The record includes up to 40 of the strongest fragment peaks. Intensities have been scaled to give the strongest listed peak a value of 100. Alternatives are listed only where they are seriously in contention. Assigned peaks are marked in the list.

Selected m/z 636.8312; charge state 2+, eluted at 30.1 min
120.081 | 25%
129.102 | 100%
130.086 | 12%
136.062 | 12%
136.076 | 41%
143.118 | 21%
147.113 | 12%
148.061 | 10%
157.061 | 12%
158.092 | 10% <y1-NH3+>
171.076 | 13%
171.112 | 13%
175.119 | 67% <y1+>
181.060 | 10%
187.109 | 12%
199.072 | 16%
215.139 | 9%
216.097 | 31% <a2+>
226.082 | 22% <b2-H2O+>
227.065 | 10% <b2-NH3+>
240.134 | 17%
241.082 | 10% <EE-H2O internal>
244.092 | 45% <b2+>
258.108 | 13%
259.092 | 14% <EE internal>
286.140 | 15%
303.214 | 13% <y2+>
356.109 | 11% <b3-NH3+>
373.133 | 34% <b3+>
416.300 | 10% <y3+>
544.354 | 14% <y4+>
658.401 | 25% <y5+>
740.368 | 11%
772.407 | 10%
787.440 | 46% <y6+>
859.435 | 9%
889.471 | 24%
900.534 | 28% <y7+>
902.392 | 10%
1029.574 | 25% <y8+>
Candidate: NEEIENQLKR
P(correct): 99%
Modifications: none
Chemical formula: C52H89N17O20
Precursor mass error: +0.7 ppm
Share of listed intensity explained: 49%
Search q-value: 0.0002
Precursor neutral mass: 1271.648 Da

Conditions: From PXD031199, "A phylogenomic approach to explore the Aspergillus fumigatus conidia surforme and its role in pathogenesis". Conditions of this sample: material: conidial surface peptides (trypsin shaving); medium: potato dextrose agar. Protease for the digest: trypsin. Spectra were acquired on Q Exactive HF.